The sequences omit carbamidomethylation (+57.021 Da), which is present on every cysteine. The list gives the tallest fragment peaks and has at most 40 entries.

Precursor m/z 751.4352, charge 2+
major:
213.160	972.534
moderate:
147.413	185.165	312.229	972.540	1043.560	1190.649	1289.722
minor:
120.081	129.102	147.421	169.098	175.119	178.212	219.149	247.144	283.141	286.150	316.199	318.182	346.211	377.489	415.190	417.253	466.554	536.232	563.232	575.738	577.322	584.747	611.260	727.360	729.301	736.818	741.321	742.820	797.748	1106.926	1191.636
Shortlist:
* IVVFAPANITTEVK | fairly high
Mods: none
Elemental formula: C70H116N16O20
Calculated monoisotopic mass: 1500.8552 Da
Matched intensity: 69%
Bonds covered: 5 of 13
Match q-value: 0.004
Observed mass: 1500.856 Da
Cleavage: one end was not made by the enzyme
Fragment matches: imm. F 120.08, y1-H2O 129.10, int(AP) 169.10, a2 185.17, b2 213.16, int(VF-CO) 219.15, int(VF) 247.14, int(PAN) 283.14, b3 312.23, int(VFA) 318.18, int(VVF) 346.21, int(VVFA) 417.25, y5 577.32, y9 972.53, y10 1043.56, y11 1190.65, y12 1289.72

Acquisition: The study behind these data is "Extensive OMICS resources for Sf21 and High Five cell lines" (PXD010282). The study covers Spodoptera frugiperda and Trichoplusia ni. Enzyme used for proteolysis: trypsin. The peak lists were processed by MaxQuant, which moves fragments of known charge to their 1+ m/z.